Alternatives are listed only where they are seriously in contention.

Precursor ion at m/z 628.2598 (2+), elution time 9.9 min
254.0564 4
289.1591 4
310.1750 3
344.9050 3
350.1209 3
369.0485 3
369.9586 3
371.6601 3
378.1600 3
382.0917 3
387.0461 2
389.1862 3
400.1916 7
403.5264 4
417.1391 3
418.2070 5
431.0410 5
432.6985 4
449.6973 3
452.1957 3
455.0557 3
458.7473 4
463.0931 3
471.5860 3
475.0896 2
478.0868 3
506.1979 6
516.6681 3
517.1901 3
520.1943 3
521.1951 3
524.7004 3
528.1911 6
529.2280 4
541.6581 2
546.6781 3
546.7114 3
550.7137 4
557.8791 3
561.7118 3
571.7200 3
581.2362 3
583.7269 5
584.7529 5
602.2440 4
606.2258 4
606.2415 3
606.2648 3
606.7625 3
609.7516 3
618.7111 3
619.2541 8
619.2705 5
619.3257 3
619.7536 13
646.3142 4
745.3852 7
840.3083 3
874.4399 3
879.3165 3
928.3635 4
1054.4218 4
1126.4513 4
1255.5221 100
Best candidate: AKEEVVEENR with an iron(III) ion in place of three protons (+52.911 Da) (unlocalised), good
What each peak is: 289.1591 (y2), 382.0917 (b3), 400.1916 (y3-18), 418.2070 (y3), 529.2280 (y4-18), 583.7269 (y9-18^2+), 619.2541 (p-18^2+), 619.7536 (p-17^2+), 646.3142 (y5), 745.3852 (y6), 874.4399 (y7)

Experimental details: The sample was taken from Caulobacter vibrioides NA1000. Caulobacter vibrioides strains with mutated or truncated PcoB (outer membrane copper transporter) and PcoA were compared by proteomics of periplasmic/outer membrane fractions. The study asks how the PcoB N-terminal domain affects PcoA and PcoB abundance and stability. Recorded for this sample: strain: NA1000; medium: PYE. The digestion used trypsin. Data were collected on timsTOF Pro.